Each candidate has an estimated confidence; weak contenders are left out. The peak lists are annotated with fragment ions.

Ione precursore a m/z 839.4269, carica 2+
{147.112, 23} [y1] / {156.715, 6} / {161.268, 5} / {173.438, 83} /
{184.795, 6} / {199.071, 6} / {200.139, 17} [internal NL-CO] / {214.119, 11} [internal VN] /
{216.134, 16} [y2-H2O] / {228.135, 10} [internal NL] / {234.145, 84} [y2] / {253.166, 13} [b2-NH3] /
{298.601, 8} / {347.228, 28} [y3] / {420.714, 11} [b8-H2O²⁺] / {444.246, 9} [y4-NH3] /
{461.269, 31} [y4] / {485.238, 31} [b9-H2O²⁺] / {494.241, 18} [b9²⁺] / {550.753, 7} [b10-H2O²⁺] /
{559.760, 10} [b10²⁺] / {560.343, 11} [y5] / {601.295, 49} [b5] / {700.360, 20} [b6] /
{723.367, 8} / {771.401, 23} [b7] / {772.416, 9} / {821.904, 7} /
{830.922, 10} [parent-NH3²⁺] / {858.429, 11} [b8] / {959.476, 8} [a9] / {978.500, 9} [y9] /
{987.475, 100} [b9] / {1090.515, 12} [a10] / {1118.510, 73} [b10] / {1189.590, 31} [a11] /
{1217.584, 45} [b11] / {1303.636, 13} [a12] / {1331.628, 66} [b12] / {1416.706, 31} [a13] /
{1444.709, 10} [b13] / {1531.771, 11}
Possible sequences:
* IRDTDVASEMVNLSK (99%)
Modifications: none | Chemical formula: C69H120N20O26S | Share of listed intensity explained: 85% | Bonds covered: 10 of 14 | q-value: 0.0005 | From protein: Flagellin (fliC, Q18CX7) | Protein positions: 249-263 | Species: Clostridioides difficile | Precursor neutral mass: 1676.839 Da | Order taken from the database: I1-D5

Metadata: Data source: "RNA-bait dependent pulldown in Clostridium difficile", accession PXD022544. Taxonomy: Clostridioides difficile 630. Sample details: strain: 630; material: cell lysate; extract: RNA-bait pull-down eluate (streptavidin beads). Proteolysis was carried out with trypsin. Peptides were fragmented with HCD and the spectra were recorded on Orbitrap Fusion.